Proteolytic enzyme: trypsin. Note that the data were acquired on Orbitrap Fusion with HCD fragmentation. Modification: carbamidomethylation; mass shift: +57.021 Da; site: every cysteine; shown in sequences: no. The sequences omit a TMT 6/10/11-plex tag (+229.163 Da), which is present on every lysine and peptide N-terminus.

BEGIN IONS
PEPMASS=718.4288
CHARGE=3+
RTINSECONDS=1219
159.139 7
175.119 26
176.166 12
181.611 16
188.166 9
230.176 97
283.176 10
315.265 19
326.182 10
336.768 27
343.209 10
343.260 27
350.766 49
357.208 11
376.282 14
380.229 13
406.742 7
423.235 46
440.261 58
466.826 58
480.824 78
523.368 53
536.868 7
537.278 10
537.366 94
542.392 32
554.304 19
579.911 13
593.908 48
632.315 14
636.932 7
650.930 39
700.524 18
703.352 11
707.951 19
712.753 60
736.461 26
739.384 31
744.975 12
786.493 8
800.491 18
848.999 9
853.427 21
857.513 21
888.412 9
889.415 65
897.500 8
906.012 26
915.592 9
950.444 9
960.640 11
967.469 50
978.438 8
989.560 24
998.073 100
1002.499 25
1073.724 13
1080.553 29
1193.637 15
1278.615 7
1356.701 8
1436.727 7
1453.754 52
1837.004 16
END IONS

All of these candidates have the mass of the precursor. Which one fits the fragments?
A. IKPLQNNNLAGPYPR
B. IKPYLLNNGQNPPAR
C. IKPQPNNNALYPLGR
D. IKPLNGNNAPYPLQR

It's B: IKPYLLNNGQNPPAR. Tally of matched b and y ions: 7 for A, 25 for B, 7 for C and 7 for D.

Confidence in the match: 0.99
Annotated peaks: {"y1": 175.12, "y3": 343.21, "y4": 440.26, "y5": 554.30, "y7": 739.38, "y8": 853.43, "y9": 967.47, "y10": 1080.55, "y11": 1193.64, "y12": 1356.70, "y13": 1453.75, "y14++": 906.01, "b1": 343.26, "b2": 700.52, "b2++": 350.77, "b4": 960.64, "b4++": 480.82, "b5": 1073.72, "b5++": 537.37, "b6++": 593.91, "b7++": 650.93, "b8++": 707.95, "b9++": 736.46, "b10++": 800.49, "b11++": 857.51, "y3-NH3": 326.18, "y4-NH3": 423.24, "y5-NH3": 537.28, "y9-NH3": 950.44, "y13-NH3": 1436.73, "y14-NH3++": 897.50, "b11-NH3++": 849.00, "a1": 315.27, "precursor-NH3+++": 712.75}